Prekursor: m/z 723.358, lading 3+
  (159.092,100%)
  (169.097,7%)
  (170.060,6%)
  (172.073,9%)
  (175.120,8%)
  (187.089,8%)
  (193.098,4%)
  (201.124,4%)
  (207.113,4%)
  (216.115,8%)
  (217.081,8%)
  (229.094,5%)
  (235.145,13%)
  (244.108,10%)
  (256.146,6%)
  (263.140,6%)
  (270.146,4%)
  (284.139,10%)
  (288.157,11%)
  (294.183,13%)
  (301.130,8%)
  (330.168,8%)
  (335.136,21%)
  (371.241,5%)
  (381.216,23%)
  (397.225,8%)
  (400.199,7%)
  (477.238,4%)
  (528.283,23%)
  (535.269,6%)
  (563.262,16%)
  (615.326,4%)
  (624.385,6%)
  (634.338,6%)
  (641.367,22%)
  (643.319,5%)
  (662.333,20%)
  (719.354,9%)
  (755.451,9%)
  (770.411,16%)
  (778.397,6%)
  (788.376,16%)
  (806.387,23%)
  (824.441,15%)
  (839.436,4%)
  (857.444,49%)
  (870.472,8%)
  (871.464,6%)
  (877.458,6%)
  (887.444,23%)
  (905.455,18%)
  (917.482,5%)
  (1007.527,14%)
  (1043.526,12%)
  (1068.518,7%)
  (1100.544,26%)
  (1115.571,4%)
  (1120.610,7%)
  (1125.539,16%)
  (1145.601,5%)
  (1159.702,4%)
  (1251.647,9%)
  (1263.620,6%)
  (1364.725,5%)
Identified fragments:
mz,ion
294.183,y2 +FK
381.216,y3 +S
528.283,y4 +F
641.367,y5 +L
770.411,y6 +E
857.444,y7 +S
1043.526,y8 +W
1100.544,y9 +G
1263.620,y10 +Y
263.140,b2 +YV
563.262,b4 +YH
662.333,b5 +V
719.354,b6 +G
806.387,b7 +S
905.455,b8 +V
1068.518,b9 +Y
1125.539,b10 +G
839.436,y7-H2O
788.376,b7-H2O
887.444,b8-H2O
235.145,a2
535.269,a4
634.338,a5
877.458,a8
216.115,int(GW-CO)
217.081,int(SE)
244.108,int(GW)
301.130,int(YH)
330.168,int(SEL)
400.199,int(VYH)
477.238,int(SELF)
159.092,imm. W
Top candidate: YVYHVGSVYGWSELFSFK, 99%
Elemental formula: C107H142N22O27
Theoretical neutral mass: 2167.0415 Da
Intensity explained: 70%
Backbone bonds with an ion: 14 of 17
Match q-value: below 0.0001
From protein: Purple acid phosphatase (A0A8R2AIB5)
Observed mass: 2167.052 Da
Order not shown by the fragments: Y1-V2, Y3-H4, F17-K18

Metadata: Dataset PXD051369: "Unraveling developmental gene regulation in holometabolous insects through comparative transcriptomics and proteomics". Species sampled: Bombyx mori. The sample: material: whole animal; time: pupa, day 3 post-pupation; stage: pupa. Proteins were proteolysed with trypsin. Tandem mass spectra were obtained on Orbitrap Exploris 480 by means of HCD fragmentation.